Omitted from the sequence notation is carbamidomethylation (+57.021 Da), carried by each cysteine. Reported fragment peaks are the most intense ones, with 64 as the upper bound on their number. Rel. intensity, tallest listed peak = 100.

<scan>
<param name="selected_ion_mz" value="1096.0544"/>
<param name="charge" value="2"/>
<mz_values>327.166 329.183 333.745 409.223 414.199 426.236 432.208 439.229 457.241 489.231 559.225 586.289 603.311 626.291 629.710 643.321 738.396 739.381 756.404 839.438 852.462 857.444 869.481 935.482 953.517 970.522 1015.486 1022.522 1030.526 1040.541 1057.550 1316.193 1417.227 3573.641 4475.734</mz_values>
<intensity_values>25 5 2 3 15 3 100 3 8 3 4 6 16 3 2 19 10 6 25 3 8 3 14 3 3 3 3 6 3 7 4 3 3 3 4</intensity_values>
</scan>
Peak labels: nothing assigned
Likeliest peptide: not identified

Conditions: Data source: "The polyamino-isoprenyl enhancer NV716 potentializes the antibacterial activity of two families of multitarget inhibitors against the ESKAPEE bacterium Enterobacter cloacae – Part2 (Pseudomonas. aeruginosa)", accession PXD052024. The sample derives from Pseudomonas aeruginosa BWHPSA046. Target proteins of the cyclophostin/cyclipostin analog inhibitor probe CyC32yne were captured from a total lysate of Pseudomonas aeruginosa PAO1 by click-chemistry activity-based protein profiling. Probe-treated lysate was compared with a DMSO control lysate by label-free proteomics. Proteins were cut into peptides with trypsin. For these measurements the instrument was Q Exactive Plus. Charge deconvolution was applied to those fragments whose charge was readable.